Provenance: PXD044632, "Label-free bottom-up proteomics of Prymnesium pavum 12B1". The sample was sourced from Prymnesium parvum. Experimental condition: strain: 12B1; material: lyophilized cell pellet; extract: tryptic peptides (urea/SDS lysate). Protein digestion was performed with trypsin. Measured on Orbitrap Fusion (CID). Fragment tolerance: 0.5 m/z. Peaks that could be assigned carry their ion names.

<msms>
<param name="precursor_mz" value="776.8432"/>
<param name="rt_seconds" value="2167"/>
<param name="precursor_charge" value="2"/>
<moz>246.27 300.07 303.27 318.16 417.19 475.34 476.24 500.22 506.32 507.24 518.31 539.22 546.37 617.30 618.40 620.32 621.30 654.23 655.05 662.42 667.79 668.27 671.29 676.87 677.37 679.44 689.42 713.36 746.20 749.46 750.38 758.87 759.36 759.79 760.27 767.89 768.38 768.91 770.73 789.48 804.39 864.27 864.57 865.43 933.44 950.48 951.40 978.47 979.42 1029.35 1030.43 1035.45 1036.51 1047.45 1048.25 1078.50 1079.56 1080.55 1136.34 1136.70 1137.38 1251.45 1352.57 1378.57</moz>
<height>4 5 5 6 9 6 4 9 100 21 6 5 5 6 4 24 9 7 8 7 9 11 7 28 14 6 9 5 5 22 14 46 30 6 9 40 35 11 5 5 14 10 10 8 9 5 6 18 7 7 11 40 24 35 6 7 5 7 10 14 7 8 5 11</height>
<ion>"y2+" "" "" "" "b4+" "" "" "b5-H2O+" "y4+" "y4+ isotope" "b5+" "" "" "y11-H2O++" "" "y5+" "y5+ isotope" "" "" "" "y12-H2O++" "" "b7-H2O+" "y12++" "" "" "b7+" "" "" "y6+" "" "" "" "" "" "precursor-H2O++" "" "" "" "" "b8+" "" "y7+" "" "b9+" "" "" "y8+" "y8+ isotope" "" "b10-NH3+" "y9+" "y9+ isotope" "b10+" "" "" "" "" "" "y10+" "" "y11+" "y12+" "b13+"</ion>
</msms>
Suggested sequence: VTTDTGNDENPYAR [confident, 99%]
Elemental formula: C63H97N19O27; Precursor mass error: -5.3 ppm; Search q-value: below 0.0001; Taxon: Prymnesium parvum; Precursor neutral mass: 1551.672 Da; Order not shown by the fragments: V1-T2, P11-Y12